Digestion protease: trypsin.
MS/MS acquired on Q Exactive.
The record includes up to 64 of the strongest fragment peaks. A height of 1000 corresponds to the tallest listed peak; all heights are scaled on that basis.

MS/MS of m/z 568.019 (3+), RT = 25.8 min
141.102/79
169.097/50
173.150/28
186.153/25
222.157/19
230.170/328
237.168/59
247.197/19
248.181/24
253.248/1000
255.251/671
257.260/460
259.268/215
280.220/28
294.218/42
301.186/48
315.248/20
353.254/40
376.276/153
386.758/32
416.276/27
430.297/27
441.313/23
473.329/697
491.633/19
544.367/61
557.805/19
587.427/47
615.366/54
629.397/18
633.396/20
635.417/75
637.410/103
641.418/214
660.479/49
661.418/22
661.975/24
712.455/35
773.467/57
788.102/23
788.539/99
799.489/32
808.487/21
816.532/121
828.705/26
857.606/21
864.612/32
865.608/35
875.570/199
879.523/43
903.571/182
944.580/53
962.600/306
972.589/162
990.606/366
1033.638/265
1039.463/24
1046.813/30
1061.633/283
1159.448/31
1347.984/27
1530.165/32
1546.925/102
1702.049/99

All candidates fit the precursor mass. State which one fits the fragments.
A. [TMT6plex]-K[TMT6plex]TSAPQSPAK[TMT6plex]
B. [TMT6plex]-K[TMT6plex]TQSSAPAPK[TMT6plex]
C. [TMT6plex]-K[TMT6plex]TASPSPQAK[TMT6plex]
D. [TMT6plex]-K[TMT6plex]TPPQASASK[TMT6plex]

[TMT6plex]-K[TMT6plex]TQSSAPAPK[TMT6plex], candidate B. A count of matched b and y ions gives 4 for A, 14 for B, 3 for C and 3 for D.

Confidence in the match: confident, 99%
Explained peaks: 230.170 is whole tag; 237.168 is y2 2+; 294.218 is b1 2+; 376.276 is y1; 473.329 is y2; 544.367 is y3; 587.427 is b1; 615.366 is b8 2+; 641.418 is y4; 660.479 is a2; 712.455 is y5; 788.539 is a3; 799.489 is y6; 816.532 is b3; 875.570 is a4; 903.571 is b4; 962.600 is a5; 972.589 is b5-H2O; 990.606 is b5; 1033.638 is a6; 1061.633 is b6; 1702.049 is precursor